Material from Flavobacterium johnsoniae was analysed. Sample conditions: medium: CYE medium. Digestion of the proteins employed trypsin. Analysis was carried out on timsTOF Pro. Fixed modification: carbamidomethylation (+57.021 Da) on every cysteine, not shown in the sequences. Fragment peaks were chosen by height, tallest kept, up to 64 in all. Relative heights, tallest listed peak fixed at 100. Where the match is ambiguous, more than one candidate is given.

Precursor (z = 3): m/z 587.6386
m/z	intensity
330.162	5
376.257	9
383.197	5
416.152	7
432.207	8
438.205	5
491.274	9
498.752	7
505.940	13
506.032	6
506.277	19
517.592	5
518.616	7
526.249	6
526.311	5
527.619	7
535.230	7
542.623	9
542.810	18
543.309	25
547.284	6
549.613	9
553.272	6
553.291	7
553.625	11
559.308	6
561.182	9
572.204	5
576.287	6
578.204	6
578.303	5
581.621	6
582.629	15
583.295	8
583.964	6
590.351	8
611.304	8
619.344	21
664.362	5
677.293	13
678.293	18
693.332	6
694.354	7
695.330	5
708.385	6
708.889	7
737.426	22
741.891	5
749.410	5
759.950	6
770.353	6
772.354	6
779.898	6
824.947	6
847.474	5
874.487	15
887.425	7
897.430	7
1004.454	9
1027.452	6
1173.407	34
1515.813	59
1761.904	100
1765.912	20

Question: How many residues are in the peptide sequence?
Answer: 15 amino acid residues.

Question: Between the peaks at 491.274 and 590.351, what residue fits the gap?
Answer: A residue mass of 99.068, that of valine (V), matches the observed gap of 99.077.

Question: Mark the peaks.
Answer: 376.257 = y3 | 491.274 = y4 | 590.351 = y5 | 737.426 = y6 | 874.487 = y7 | 542.810 = y9²⁺ | 664.362 = y11²⁺ | 1515.813 = y13 | 505.940 = y13³⁺ | 677.293 = b6 | 887.425 = b8 | 693.332 = b12²⁺ | 749.410 = y13-H2O²⁺ | 416.152 = b4-H2O | 432.207 = int TSKD | 506.277 = y13³⁺ iso1

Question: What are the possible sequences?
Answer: NMTSKDPLHFVDTKK (near certain)